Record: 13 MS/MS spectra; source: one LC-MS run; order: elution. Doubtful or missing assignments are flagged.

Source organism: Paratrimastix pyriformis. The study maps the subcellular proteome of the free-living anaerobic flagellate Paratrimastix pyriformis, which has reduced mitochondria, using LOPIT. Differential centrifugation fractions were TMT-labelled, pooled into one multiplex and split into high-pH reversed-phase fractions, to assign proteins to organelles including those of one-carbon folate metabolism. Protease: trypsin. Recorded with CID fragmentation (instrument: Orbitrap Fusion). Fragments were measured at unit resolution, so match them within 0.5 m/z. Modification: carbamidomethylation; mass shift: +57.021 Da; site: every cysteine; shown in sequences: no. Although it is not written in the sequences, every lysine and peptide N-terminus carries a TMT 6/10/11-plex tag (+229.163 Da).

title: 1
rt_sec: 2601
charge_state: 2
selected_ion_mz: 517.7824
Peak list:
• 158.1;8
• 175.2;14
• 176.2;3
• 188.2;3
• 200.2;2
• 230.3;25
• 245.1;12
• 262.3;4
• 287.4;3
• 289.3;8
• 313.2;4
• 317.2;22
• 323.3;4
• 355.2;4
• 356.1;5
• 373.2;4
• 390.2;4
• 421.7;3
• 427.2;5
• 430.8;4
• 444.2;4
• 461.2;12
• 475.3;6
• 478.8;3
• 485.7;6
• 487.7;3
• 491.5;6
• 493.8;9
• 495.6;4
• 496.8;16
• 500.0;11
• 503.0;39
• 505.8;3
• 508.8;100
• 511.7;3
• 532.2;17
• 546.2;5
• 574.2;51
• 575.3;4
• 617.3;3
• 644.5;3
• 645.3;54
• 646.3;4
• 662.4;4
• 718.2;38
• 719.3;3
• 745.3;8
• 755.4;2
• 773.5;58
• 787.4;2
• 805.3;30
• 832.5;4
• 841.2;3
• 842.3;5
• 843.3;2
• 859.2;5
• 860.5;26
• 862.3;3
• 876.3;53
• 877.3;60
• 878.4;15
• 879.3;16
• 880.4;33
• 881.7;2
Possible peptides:
  SWAAQSR, probability 0.99
Interpreted peaks: y1-NH3 (158.1), y1 (175.2), y2-NH3 (245.1), y2 (262.3), a1 (289.3), b1 (317.2), y3-NH3 (373.2), y3 (390.2), y4-NH3 (444.2), y4 (461.2), a2 (475.3), b2 (503.0), precursor-H2O++ (508.8), y5 (532.2), b3 (574.2), b3 isotope (575.3), b4 (645.3), b4 isotope (646.3), y6 (718.2), y6 isotope (719.3), b5-H2O (755.4), b5 (773.5), b6-H2O (842.3), b6 (860.5)

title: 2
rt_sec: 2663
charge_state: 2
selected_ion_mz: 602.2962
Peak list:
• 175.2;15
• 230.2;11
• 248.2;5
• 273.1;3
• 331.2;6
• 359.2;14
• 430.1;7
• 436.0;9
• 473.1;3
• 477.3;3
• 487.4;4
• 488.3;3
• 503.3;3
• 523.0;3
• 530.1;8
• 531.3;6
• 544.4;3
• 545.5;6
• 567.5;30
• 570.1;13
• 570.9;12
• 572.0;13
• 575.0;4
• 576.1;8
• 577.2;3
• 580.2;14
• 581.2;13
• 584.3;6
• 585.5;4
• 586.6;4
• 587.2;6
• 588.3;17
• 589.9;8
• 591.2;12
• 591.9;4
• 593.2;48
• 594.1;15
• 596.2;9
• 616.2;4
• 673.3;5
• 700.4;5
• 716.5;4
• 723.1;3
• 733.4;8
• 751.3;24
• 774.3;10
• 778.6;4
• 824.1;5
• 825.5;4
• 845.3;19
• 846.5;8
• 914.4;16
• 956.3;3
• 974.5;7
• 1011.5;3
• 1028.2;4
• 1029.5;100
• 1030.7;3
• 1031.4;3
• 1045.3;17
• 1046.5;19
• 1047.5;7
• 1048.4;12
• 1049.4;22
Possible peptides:
  EAGTYYDR, probability 0.99
Interpreted peaks: y1 (175.2), y2-NH3 (273.1), a1 (331.2), b1 (359.2), b2 (430.1), b4 (588.3), precursor-H2O++ (593.2), y4 (616.2), b5-H2O (733.4), b5 (751.3), y6 (774.3), y7 (845.3), b6 (914.4), b7-H2O (1011.5), b7 (1029.5), b7 isotope (1030.7)

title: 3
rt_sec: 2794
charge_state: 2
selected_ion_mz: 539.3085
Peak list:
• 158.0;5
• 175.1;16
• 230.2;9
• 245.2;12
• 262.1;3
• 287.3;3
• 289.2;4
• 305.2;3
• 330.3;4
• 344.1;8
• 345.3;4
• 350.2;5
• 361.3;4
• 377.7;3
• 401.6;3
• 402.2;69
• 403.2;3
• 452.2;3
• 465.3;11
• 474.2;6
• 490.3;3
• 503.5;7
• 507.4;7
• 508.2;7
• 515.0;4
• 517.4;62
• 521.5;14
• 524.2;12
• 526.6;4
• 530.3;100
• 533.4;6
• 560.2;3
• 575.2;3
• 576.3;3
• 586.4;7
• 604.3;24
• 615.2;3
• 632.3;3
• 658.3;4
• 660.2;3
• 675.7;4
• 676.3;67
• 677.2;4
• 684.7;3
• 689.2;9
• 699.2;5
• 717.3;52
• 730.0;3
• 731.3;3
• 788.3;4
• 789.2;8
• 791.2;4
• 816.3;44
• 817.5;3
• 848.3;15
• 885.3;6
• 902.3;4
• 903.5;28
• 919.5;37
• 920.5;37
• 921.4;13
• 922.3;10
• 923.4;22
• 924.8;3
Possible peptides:
  GDTTIVSR, probability 0.99
Interpreted peaks: y1-NH3 (158.0), y1 (175.1), y2-NH3 (245.2), y2 (262.1), b1 (287.3), y3-NH3 (344.1), y3 (361.3), b2 (402.2), b2 isotope (403.2), y4 (474.2), precursor-H2O++ (530.3), y5 (575.2), b4-H2O (586.4), b4 (604.3), y6 (676.3), y6 isotope (677.2), b5 (717.3), b6 (816.3), b6 isotope (817.5), b7 (903.5)

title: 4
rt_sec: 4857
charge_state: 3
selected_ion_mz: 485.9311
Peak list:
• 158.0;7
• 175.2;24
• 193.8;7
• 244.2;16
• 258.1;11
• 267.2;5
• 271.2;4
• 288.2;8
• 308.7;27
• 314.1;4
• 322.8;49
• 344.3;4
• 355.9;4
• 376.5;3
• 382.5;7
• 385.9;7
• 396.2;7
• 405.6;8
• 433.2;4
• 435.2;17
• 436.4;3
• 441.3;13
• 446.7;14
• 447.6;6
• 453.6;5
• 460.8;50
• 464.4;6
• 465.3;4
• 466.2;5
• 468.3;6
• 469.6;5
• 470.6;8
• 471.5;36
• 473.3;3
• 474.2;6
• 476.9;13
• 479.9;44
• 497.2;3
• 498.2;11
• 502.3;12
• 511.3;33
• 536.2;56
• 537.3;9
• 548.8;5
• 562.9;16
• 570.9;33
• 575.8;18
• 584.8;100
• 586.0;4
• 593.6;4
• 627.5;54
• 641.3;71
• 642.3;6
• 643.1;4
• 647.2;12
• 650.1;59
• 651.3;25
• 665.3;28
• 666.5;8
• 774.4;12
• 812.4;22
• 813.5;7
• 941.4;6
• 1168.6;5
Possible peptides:
  REEFETFLR, probability 0.99
Interpreted peaks: y1-NH3 (158.0), y1 (175.2), b1++ (193.8), b2++ (258.1), y2-NH3 (271.2), y2 (288.2), b3++ (322.8), b4++ (396.2), y3 (435.2), y3 isotope (436.4), b5++ (460.8), y7++ (471.5), precursor-H2O+++ (479.9), b2-H2O (497.2), b2-NH3 (498.2), b6-H2O++ (502.3), b6++ (511.3), y4 or y8++ (536.2), b7-H2O++ (575.8), b7++ (584.8), b8++ (641.3), y5 (665.3), y6 (812.4), y6 isotope (813.5), y7 (941.4), b7 (1168.6)

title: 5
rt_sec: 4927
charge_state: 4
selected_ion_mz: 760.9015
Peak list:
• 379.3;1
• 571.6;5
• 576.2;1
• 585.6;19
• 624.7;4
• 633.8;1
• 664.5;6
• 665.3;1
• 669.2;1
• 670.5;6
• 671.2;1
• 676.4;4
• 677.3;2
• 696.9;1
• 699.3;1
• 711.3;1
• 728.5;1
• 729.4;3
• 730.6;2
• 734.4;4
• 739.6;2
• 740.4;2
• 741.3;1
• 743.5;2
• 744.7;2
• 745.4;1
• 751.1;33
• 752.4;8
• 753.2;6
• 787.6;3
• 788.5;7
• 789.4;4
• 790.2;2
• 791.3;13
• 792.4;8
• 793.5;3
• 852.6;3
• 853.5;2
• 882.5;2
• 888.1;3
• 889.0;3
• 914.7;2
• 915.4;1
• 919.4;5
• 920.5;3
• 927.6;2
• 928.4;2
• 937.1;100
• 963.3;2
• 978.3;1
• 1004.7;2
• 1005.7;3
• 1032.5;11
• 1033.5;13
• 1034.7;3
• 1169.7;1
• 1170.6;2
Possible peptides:
  AIFDDAGLHPAEAPQPTPQRPTGATPR, probability 0.90
Interpreted peaks: b9++ (585.6), y19+++ (670.5), b4 (676.4), b4 isotope (677.3), y22+++ (751.1), y14++ (752.4), b5 (791.3), b5 isotope (792.4), y16++ (852.6), y17++ (888.1), b7 (919.4), b7 isotope (920.5), b8 (1032.5)

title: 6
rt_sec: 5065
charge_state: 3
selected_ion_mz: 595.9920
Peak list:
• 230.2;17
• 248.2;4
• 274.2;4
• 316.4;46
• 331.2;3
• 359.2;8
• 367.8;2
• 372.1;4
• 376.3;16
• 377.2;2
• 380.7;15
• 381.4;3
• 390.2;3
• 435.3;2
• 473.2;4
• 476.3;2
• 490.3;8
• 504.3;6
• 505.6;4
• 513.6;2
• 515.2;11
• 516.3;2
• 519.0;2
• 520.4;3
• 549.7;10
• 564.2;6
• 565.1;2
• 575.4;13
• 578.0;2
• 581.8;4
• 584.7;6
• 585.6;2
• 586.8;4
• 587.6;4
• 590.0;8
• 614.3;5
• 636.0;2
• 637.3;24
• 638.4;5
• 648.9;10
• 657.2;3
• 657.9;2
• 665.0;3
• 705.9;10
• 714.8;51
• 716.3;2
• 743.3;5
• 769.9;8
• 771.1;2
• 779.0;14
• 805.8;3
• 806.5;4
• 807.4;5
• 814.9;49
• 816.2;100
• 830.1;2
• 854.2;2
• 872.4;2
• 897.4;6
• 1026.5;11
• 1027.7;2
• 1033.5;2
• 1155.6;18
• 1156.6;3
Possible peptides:
  EMFPYEEVRK, probability 0.99
Interpreted peaks: y3++ (316.4), a1 (331.2), y1 (376.3), y1 isotope (377.2), y4++ (380.7), b2 (490.3), y7++ (575.4), precursor-H2O+++ (590.0), b3 (637.3), b3 isotope (638.4), y8++ (648.9), y9++ (714.8), b5 (897.4), b6 (1026.5), b6 isotope (1027.7), b7 (1155.6), b7 isotope (1156.6)

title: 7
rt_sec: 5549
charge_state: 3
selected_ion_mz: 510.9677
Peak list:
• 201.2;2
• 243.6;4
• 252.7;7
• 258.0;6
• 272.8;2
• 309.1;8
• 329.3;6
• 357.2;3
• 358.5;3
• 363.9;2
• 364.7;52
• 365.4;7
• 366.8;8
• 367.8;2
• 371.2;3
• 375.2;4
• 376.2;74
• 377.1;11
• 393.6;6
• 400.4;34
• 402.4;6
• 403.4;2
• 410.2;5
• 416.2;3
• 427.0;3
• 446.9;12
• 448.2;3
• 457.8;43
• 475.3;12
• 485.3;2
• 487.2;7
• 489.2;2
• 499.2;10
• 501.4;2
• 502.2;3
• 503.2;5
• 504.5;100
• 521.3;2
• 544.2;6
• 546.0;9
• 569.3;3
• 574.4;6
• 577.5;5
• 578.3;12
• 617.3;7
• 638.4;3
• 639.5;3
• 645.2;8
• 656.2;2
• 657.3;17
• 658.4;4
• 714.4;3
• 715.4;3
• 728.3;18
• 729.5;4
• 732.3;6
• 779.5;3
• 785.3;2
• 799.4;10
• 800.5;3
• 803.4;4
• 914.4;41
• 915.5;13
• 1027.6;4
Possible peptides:
  ADQLAADLQK, probability 0.99
Interpreted peaks: y3++ (309.1), b5++ (364.7), y1 (376.2), y1 isotope (377.1), b6++ (400.4), b2 (416.2), b7++ (457.8), y2-NH3 (487.2), b3 (544.2), b9++ (578.3), y3 (617.3), b4 (657.3), b4 isotope (658.4), y4-H2O (714.4), b5 (728.3), b5 isotope (729.5), b6 (799.4), b6 isotope (800.5), y5 (803.4), b7 (914.4), b7 isotope (915.5), b8 (1027.6)

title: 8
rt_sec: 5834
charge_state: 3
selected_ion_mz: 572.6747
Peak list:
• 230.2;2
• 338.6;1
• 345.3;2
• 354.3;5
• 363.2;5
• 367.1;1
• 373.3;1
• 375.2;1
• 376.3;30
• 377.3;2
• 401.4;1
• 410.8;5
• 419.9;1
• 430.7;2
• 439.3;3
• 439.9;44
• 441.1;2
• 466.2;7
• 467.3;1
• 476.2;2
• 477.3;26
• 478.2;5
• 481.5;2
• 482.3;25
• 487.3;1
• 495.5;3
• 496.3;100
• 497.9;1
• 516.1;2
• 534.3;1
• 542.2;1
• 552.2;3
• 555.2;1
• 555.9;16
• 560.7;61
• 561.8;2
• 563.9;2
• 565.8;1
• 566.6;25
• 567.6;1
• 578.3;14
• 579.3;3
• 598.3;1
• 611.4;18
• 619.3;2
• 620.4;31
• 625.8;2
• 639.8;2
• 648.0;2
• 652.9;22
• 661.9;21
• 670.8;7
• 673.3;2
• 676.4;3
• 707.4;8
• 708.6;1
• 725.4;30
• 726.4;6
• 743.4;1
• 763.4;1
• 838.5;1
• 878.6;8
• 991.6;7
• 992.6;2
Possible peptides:
  HVPISDIFTTK, probability 0.99
Interpreted peaks: y4++ (363.2), y1 (376.3), y1 isotope (377.3), y5-H2O++ (410.8), b6++ (439.9), b2 (466.2), b2 isotope (467.3), y2 (477.3), y2 isotope (478.2), b7++ (496.3), b8-H2O++ (560.7), precursor-H2O+++ (566.6), y3 (578.3), y3 isotope (579.3), b9-H2O++ (611.4), b9++ (620.4), b10-H2O++ (661.9), b10++ (670.8), b4 (676.4), y4-H2O (707.4), y4 (725.4), y4 isotope (726.4), b6 (878.6), b7 (991.6), b7 isotope (992.6)

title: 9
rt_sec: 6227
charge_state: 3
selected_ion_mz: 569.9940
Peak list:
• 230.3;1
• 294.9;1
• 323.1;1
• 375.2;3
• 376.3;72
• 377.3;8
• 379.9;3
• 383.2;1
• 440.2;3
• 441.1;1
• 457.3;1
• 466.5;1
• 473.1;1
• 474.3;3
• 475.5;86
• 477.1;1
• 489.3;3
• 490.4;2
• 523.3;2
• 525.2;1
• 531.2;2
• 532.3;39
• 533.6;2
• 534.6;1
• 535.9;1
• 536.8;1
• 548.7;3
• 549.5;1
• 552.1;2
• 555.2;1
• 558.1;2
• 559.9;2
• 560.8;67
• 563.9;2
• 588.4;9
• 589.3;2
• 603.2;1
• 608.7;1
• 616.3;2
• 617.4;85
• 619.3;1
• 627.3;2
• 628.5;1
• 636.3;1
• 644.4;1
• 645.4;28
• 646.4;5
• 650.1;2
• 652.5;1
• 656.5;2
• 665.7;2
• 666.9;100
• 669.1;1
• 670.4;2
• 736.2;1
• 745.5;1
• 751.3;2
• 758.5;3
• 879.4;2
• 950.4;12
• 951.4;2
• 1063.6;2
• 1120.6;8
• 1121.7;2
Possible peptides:
  NEYDQALGLVK, probability 0.99
Interpreted peaks: y1 (376.3), y1 isotope (377.3), y5++ (379.9), b5++ (440.2), b6++ or y2 (475.5), b7++ (532.3), b8++ (560.8), y3 (588.4), y3 isotope (589.3), b9++ (617.4), y4 (645.4), y4 isotope (646.4), b10++ (666.9), y5 (758.5), b6 (950.4), b6 isotope (951.4), b8 (1120.6), b8 isotope (1121.7)

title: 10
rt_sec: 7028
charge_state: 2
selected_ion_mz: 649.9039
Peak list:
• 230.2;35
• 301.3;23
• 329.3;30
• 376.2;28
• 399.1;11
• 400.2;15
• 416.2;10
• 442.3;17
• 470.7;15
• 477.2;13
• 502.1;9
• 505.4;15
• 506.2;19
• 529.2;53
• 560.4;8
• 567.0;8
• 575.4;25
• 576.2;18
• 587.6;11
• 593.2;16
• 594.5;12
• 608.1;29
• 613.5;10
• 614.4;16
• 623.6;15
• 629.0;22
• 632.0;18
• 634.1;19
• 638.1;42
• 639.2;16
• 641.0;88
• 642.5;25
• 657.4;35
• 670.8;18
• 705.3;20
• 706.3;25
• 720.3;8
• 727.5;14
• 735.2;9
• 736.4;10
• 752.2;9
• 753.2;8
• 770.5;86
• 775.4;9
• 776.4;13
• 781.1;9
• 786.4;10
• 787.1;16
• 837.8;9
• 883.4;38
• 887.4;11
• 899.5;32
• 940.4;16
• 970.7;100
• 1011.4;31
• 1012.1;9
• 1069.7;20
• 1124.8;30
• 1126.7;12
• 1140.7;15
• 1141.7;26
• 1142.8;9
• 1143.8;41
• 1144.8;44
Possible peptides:
  VAEQLLGAIR, probability 0.60
  VAEQILGALR, probability 0.40
I/L variants: identical fragment masses.
Interpreted peaks, assuming the first: a1 (301.3), b1 (329.3), b2 (400.2), y4 (416.2), y5 or b3 (529.2), precursor-H2O++ (641.0), y6 (642.5), b4 (657.4), y7 (770.5), b6 (883.4), y8 (899.5), b7 (940.4), y9 (970.7), b8 (1011.4), b9 (1124.8)

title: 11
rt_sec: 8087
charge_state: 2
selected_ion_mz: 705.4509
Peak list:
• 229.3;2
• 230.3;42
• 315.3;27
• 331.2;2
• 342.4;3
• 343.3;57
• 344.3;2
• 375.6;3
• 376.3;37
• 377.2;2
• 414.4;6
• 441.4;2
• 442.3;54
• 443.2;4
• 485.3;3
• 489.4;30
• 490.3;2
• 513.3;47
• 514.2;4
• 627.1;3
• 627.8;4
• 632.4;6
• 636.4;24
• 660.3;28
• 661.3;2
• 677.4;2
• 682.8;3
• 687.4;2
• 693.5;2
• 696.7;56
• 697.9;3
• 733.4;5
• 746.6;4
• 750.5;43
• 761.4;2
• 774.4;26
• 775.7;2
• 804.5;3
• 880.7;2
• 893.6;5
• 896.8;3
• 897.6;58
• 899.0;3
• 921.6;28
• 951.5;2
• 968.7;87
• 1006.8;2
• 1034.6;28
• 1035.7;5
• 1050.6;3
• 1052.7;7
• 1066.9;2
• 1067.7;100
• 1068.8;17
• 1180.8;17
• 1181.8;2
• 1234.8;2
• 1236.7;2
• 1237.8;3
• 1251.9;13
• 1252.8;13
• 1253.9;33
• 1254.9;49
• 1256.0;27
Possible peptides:
  IVAFNFLK, probability 0.99
Interpreted peaks: a1 (315.3), b1 (343.3), y1 (376.3), y1 isotope (377.2), a2 (414.4), b2 (442.3), b2 isotope (443.2), y2 (489.4), y2 isotope (490.3), b3 (513.3), b3 isotope (514.2), a4 (632.4), y3 (636.4), b4 (660.3), b4 isotope (661.3), precursor-H2O++ (696.7), y4-NH3 (733.4), a5 (746.6), y4 (750.5), b5 (774.4), a6 (893.6), y5 (897.6), b6 (921.6), y6-NH3 (951.5), y6 (968.7), b7 (1034.6), b7 isotope (1035.7), y7-NH3 (1050.6), y7 (1067.7), y7 isotope (1068.8)

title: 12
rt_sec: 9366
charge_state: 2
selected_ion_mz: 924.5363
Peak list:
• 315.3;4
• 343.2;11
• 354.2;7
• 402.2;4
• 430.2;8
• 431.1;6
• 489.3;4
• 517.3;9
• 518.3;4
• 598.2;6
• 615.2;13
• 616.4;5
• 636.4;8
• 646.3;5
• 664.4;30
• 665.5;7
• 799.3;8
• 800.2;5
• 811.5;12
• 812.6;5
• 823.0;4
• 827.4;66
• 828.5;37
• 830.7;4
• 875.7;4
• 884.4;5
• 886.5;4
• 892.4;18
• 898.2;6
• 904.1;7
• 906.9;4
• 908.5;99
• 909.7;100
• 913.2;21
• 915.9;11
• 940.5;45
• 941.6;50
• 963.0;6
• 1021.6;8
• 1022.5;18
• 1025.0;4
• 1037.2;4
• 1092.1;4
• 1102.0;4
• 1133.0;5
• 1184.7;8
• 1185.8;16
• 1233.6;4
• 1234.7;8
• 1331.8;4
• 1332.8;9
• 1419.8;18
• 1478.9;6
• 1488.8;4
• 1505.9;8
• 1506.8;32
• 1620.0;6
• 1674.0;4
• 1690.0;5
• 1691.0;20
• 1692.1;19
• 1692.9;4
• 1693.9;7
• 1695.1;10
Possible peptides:
  LSSFYLPPVPFPVR, probability 0.99
Interpreted peaks: a1 (315.3), b1 (343.2), y3-NH3 (354.2), a2 (402.2), b2 (430.2), a3 (489.3), b3 (517.3), y4 (518.3), y5 (615.2), a4 (636.4), b4-H2O (646.3), b4 (664.4), b4 isotope (665.5), y7 (811.5), y7 isotope (812.6), b5 (827.4), b5 isotope (828.5), y8 (908.5), b6 (940.5), y9 (1021.6), y10 (1184.7), b9 (1233.6), y11 (1331.8), y13-NH3 (1488.8), y13 (1505.9), b13 (1674.0)

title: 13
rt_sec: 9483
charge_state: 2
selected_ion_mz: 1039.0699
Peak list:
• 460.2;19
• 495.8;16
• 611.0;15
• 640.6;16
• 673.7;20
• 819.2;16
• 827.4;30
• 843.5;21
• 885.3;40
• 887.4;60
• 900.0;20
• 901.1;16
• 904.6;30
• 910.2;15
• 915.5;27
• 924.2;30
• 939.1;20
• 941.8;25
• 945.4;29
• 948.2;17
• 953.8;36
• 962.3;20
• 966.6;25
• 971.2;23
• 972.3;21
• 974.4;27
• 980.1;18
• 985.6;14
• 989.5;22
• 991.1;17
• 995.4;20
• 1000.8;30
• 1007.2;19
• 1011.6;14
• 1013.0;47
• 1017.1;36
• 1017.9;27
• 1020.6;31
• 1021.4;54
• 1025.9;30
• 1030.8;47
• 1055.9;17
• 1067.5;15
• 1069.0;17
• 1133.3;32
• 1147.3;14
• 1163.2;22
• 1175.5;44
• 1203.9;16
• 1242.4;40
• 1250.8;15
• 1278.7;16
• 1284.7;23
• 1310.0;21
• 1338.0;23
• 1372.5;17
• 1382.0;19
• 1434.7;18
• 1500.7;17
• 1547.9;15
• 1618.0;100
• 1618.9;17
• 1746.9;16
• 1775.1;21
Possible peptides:
  TEPNMLTSFLAGGILAGR, probability 0.90
Interpreted peaks: b2 (460.2), y9 (827.4), a6 (887.4), b6 (915.5), y10 (974.4), b9 (1250.8), b11 (1434.7), y16 (1618.0), y16 isotope (1618.9), y17 (1746.9), b15 (1775.1)